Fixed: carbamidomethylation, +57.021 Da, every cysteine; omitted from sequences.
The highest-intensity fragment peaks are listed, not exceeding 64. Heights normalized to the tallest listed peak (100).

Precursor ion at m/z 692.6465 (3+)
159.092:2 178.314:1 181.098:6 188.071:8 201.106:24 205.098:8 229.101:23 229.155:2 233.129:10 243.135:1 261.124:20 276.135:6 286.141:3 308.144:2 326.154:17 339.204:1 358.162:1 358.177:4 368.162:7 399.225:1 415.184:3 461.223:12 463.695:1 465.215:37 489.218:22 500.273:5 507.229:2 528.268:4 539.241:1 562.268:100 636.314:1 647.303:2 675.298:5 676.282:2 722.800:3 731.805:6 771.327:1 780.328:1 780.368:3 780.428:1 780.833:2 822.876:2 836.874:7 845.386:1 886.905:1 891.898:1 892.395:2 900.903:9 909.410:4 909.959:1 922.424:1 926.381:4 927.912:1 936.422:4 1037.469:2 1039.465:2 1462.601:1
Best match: LCGAHSDGQLQEGSPIQAW + a sodium ion in place of a proton (+21.982 Da) (site open)
Match probability: 90%
Protein: Polymeric immunoglobulin receptor (PIGR, P01833); Location: 324-342; Protein's organism: Homo sapiens; Neutral mass: 2074.918 Da
Fragment annotation: 159.092: immonium W, 205.098: y1, 276.135: y2, 463.695: b9++, 539.241: b5, 722.800: b14-H2O++, 731.805: b14++, 771.327: b15-H2O++, 780.328: b15++, 780.833: b15++ isotope, 836.874: b16++, 891.898: b17-H2O++, 892.395: b17-H2O++ isotope, 900.903: b17++, 909.410: y8, 926.381: b9, 927.912: b18-NH3++, 936.422: b18++, 1037.469: y9, 1039.465: b10, 1462.601: b14

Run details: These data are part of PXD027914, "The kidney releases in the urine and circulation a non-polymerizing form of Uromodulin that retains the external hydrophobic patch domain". This sample is of Homo sapiens origin. Sample details: method: Orbitrap Fusion Lumos, chymotrypsin digest, EThcD. Digestion was done with chymotrypsin. The fragmentation method was HCD.